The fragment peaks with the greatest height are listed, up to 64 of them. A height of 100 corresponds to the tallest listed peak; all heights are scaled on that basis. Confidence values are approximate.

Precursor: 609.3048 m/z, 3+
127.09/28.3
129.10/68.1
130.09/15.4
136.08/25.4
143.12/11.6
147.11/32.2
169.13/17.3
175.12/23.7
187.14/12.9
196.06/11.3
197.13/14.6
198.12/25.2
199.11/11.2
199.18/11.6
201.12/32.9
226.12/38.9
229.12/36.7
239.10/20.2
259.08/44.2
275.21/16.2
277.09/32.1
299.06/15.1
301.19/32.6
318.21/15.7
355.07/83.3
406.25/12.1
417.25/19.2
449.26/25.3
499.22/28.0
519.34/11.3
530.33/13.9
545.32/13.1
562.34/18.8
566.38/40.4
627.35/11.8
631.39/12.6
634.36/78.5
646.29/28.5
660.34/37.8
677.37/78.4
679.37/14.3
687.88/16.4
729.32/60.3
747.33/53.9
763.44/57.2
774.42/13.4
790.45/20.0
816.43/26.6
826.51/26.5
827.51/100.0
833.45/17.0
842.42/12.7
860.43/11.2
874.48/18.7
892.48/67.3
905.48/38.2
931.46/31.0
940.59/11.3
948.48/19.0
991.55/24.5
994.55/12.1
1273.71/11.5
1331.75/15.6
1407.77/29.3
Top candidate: ESGKDFTLDGVDLMK(carb)K (prob. 40%)
Labelled peaks: 129.10 is y1-H2O+ | 130.09 is y1-NH3+ | 147.11 is y1+ | 301.19 is y2-NH3+ | 318.21 is y2+ | 449.26 is y3+ | 499.22 is b5-H2O+ | 545.32 is y4-NH3+ | 562.34 is y4+ | 646.29 is b6-H2O+ | 660.34 is y5-NH3+ | 677.37 is y5+ | 747.33 is b7-H2O+ | 816.43 is y7-NH3+ | 833.45 is y7+ | 860.43 is b8-H2O+ | 931.46 is y8-NH3+ | 948.48 is y8+

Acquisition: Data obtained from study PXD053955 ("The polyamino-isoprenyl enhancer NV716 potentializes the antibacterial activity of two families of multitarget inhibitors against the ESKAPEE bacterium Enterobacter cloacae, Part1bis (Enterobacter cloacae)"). Species of origin: Enterobacter cloacae. The sample: strain: ATCC 23355; material: cell lysate; extract: streptavidin enrichment of click-labelled proteins. Digest: trypsin. Instrument: Q Exactive Plus. Peaks come from MaxQuant's processed lists, in which most multiply charged fragments are given as 1+.